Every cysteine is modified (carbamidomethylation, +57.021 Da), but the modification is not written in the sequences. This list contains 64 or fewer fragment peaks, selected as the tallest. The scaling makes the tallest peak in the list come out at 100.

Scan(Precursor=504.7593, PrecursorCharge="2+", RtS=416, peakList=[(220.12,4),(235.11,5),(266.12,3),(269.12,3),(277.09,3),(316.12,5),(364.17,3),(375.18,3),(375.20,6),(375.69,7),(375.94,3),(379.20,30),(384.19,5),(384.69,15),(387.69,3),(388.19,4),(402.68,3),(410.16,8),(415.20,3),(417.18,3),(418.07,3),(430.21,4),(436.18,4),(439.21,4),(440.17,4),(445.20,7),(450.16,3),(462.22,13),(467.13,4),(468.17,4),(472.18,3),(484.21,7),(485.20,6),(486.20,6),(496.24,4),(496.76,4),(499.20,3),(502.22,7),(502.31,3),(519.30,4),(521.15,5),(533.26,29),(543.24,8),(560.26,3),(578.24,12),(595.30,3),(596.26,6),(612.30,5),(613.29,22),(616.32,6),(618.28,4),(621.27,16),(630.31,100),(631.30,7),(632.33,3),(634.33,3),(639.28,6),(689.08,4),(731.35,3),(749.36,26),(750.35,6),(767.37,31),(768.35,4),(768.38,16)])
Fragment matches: y6 = 630.31, y7 = 767.37, b3 = 379.20, y5 = 533.26, y7-H2O = 749.36, y6-NH3 = 613.29, y4 = 462.22, y4-NH3 = 445.20, internal PASNN = 484.21, y7-NH3 = 750.35, b6-H2O = 616.32, y6-H2O = 612.30, y7²⁺ = 384.19, internal HP = 235.11, y8-H2O²⁺ = 439.21, p-NH3²⁺ = 496.24, b6 = 634.33, y7-H2O²⁺ = 375.18
Top hit: LQHPASNNK [confident]
Molecular formula: C42H69N15O14; Mass error: -10.7 ppm; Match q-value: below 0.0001; Cleavage: one end was not made by the enzyme; Order taken from the database: L1-Q2, N7-K9

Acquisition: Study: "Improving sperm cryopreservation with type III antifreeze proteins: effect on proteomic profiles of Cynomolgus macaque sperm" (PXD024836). Recorded for this sample: organism: Macaca fascicularis; material: sperm. Protease used: trypsin. Spectrometer: timsTOF Pro.